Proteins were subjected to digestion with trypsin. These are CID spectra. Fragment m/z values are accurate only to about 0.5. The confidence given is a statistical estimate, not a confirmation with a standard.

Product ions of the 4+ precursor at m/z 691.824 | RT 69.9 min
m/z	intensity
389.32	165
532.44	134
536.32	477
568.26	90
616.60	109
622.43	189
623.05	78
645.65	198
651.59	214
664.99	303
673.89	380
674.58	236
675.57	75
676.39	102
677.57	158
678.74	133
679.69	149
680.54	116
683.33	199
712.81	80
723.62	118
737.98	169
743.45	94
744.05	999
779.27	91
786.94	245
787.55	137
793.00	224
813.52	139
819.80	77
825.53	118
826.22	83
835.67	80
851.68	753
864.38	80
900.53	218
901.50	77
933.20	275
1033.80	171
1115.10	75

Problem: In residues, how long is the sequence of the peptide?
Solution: A total of 22 residues.

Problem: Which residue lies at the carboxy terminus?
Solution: R (arginine).

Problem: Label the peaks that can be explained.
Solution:
mz,ion
389.32,y3 +VDR
536.32,y4 +F
813.52,y6 +NY
900.53,y7 +S
532.44,y8++ +Y
673.89,b11++
786.94,b13++ +PE
851.68,b14++ +E
568.26,b14+++
933.20,b15++ +Y
651.59,b16+++ +S
1033.80,b17++ +N
1115.10,b18++ +Y
744.05,b18+++
793.00,b19+++ +F
864.38,b21+++ +VD
664.99,b11-H2O++
901.50,y7 isotope

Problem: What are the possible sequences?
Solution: THDIREFQATFPEEYSNYFVDR 99%

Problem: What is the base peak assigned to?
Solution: m/z 744.05: b18+++, the first 18 residues (THDIREFQATFPEEYSNY), charge 3+.

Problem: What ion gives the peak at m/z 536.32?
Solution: The signal at m/z 536.32 corresponds to y4, namely the last 4 residues (FVDR), charge 1+.

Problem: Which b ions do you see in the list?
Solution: b11, b13, b14, b15, b16, b17, b18, b19 and b21.